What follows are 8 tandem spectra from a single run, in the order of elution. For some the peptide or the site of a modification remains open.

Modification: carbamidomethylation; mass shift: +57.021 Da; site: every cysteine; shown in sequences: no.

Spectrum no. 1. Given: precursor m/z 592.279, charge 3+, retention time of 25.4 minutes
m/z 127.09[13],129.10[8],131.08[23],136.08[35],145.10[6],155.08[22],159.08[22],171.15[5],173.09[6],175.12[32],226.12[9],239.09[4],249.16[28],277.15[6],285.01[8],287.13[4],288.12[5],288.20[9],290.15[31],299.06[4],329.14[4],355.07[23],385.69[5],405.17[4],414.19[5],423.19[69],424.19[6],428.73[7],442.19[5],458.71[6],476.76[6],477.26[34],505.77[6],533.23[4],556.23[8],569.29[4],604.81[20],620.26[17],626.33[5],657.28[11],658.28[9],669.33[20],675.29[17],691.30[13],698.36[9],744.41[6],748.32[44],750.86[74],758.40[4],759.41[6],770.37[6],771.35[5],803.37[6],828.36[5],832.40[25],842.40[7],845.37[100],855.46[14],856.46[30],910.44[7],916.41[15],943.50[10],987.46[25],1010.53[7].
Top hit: no confident match
Neutral mass: 1773.815 Da

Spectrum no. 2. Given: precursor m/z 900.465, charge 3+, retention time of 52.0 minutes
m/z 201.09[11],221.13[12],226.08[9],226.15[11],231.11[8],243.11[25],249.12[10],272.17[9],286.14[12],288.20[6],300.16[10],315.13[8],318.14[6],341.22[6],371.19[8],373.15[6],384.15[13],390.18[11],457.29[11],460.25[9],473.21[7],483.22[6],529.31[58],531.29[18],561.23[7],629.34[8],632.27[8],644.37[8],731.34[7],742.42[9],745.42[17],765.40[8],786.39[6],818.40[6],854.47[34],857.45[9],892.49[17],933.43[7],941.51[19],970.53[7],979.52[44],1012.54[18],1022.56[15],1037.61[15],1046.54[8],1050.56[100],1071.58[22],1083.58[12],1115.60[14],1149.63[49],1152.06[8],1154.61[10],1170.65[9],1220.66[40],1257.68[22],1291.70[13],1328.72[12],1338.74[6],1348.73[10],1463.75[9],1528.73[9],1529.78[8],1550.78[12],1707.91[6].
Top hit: no confident match
Neutral mass: 2698.373 Da

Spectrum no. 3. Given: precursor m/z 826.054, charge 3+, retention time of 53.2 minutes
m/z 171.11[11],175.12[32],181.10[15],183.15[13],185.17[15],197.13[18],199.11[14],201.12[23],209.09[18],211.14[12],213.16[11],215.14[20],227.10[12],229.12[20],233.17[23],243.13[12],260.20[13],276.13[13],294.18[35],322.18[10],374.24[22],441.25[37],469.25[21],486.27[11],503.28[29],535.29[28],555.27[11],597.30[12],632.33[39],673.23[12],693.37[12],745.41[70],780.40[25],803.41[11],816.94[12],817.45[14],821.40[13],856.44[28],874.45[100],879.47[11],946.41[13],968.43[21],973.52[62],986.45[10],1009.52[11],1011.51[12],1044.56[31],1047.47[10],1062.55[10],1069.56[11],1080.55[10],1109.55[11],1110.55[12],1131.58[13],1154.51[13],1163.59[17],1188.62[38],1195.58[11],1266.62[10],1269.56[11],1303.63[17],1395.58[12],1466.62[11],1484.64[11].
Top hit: none found
Neutral mass: 2475.140 Da

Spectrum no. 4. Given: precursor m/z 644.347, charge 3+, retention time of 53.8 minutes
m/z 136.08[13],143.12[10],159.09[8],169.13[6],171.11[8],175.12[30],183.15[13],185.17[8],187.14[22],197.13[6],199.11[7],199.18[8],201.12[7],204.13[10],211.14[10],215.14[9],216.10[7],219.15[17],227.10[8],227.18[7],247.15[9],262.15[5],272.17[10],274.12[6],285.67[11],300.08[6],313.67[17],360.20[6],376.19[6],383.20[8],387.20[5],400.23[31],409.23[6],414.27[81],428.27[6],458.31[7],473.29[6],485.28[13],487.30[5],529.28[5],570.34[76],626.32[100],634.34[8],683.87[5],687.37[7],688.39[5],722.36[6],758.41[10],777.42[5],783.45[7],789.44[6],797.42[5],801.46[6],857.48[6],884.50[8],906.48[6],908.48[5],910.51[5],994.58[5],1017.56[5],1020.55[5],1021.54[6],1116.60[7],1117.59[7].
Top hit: no confident match
Neutral mass: 1930.019 Da

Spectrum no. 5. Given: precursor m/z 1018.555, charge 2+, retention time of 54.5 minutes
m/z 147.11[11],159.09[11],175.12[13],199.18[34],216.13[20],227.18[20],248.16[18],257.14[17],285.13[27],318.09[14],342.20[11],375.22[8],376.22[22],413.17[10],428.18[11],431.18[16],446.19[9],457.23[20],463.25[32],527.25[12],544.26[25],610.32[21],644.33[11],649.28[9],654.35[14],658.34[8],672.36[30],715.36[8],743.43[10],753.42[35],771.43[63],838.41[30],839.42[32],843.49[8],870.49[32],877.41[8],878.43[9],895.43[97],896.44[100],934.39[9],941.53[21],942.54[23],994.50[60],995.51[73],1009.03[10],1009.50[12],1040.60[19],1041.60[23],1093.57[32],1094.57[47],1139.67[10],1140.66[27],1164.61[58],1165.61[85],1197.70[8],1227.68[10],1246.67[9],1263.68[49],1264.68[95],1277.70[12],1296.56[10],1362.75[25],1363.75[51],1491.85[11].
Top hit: unassigned
Neutral mass: 2035.095 Da

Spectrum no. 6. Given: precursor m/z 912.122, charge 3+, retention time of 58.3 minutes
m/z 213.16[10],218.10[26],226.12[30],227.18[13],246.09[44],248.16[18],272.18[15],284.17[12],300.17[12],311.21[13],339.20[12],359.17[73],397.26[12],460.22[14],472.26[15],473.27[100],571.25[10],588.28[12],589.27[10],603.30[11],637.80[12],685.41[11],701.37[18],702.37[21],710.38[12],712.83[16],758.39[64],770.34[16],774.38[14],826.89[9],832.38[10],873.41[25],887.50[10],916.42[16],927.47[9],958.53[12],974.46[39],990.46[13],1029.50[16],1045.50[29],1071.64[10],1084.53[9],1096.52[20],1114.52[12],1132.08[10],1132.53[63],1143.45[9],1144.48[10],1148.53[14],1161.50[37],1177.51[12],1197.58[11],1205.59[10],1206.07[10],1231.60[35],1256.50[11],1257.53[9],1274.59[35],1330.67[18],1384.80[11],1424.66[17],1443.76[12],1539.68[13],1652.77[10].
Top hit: unassigned
Neutral mass: 2733.344 Da
Seems to contain ions of: NMITGAAQMDGAILVVSATDGPM[+15.9949]PQTK, charge 3, m/z 911.79; its peaks: b(2) 246.09, y(2) 248.16, b(3) 359.17, b(4) 460.22, y(4) 473.27, b(6) 588.28, y(7) 774.38, y(9) 990.46, y(11) 1148.53, b(12) 1161.50, b(13) 1274.59

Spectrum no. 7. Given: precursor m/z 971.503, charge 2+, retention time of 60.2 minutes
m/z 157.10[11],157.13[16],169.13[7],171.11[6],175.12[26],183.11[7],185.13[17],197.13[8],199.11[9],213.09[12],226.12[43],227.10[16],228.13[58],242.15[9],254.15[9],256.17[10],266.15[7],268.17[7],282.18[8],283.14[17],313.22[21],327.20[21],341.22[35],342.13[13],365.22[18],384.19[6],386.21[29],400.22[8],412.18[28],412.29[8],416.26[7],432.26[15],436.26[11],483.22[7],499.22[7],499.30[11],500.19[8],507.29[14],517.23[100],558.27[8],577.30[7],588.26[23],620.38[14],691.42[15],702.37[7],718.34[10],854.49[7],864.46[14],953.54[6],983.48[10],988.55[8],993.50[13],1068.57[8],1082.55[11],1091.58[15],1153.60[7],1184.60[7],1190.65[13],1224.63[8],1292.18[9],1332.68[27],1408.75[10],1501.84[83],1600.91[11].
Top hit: none found
Neutral mass: 1940.991 Da

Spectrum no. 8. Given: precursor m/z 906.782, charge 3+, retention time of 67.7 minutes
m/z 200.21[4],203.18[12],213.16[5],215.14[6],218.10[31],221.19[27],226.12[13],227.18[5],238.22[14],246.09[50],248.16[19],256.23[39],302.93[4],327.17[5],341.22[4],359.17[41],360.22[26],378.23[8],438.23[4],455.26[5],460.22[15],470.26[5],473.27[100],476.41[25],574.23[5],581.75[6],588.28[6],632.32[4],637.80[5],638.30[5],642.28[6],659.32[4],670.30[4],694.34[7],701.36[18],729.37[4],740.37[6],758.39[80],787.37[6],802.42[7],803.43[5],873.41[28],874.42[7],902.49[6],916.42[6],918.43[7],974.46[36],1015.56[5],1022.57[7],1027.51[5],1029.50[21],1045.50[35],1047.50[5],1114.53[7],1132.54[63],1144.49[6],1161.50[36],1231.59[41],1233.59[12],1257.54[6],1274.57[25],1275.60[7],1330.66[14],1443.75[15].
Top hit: unassigned
Neutral mass: 2717.324 Da
Seems to contain ions of: NMITGAAQMDGAILVVSATDGPMPQTK, charge 3, m/z 906.45; its peaks: b(2) 246.09, y(2) 248.16, b(3) 359.17, b(4) 460.22, y(4) 473.27, b(6) 588.28, y(6) 701.36, y(7) 758.39, b(8) 787.37, y(9) 974.46, y(10) 1045.50, y(11) 1132.54, b(12) 1161.50, y(12) 1231.59, y(13) 1330.66, y(14) 1443.75

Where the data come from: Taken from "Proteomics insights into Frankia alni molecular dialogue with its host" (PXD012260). Derived from Frankia alni ACN14a. Conditions of this sample: strain: ACN14a. Peptides were generated by digestion with trypsin. The instrument in this experiment was Q Exactive.